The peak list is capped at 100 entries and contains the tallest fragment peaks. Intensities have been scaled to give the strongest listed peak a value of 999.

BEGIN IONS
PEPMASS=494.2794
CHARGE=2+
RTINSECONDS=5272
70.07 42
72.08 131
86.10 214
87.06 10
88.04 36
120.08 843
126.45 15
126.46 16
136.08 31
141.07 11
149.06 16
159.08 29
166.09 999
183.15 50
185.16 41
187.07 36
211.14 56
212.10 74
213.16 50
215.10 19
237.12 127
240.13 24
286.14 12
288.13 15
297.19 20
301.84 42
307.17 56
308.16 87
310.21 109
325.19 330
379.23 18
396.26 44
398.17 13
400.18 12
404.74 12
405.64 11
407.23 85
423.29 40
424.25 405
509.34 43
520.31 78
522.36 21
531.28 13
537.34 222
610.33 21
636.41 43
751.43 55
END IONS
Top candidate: NPIVIVDAF, 0.99
PTMs: none; Chemical formula: C47H74N10O13; Calculated monoisotopic mass: 986.5437 Da; Matched intensity: 94%; Backbone bonds with an ion: 7 of 8; Observed mass: 986.544 Da; Termini: one end was not made by the enzyme; Residues whose order the peaks leave open: N1-P2
Annotation:
70.07	immonium P
72.08	immonium V
86.10	immonium L/I
87.06	a1
88.04	immonium D
120.08	immonium F
159.08	int. DA-CO
166.09	y1
183.15	int. PI-CO
185.16	int. IV-CO
187.07	int. DA
211.14	int. PI
212.10	b2
213.16	int. IV
215.10	int. VD
237.12	y2
286.14	int. VDA
297.19	a3
307.17	b3-H2O
308.16	b3-NH3
310.21	int. PIV
325.19	b3
396.26	a4
407.23	b4-NH3
423.29	int. PIVI
424.25	b4
509.34	a5
520.31	b5-NH3
522.36	int. PIVIV
537.34	b5
636.41	b6
751.43	b7

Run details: organism=Sordaria macrospora. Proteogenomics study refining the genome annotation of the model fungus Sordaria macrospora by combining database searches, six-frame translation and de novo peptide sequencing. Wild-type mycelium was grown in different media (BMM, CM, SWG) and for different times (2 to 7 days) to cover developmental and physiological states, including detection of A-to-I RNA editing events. Conditions of this sample: strain: R19027 (wild type); genotype: wild type; genome: PRJNA391581; material: mycelium; time: 7 days; medium: BMM liquid medium; method: trypsin digestion, pH 8. For digestion, trypsin was used.